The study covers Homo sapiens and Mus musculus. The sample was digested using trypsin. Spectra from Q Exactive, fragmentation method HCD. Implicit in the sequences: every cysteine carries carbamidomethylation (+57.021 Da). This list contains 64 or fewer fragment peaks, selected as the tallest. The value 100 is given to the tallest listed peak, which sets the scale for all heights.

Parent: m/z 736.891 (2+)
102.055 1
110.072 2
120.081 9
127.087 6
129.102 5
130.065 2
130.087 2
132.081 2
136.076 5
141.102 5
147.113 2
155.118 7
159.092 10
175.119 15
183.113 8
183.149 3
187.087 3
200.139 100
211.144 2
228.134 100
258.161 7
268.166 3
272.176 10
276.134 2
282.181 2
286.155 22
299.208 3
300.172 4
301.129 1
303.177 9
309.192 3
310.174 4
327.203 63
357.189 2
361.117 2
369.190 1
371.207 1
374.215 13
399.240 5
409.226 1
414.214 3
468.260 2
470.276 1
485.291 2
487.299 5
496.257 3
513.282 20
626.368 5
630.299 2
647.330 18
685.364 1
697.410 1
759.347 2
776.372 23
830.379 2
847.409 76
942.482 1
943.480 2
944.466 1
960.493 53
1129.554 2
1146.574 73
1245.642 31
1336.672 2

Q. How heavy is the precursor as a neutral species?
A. 1471.767 Da, obtained as 2 × (m/z − 1.00728).

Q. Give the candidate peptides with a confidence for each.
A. NIVWIAECIAQR
ID confidence: 0.99

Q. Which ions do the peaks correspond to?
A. 102.055 = imm. E | 159.092 = imm. W | 175.119 = y1 | 200.139 = a2 | 228.134 = b2 | 272.176 = internal WI-28 | 286.155 = y2-17 | 299.208 = a3 | 300.172 = internal WI | 303.177 = y2 | 309.192 = b3-18 | 310.174 = b3-17 | 327.203 = b3 | 357.189 = y3-17 | 361.117 = internal AEC | 371.207 = internal WIA | 374.215 = y3 | 399.240 = internal IVW | 470.276 = y4-17 | 485.291 = a4 | 487.299 = y4 | 496.257 = b4-17 | 513.282 = b4 | 626.368 = b5 | 630.299 = y5-17 | 647.330 = y5 | 697.410 = b6 | 759.347 = y6-17 | 776.372 = y6 | 830.379 = y7-17 | 847.409 = y7 | 942.482 = y8-18 | 960.493 = y8 | 1129.554 = y9-17 | 1146.574 = y9 | 1245.642 = y10

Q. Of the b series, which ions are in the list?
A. b2, b3, b4, b5 and b6.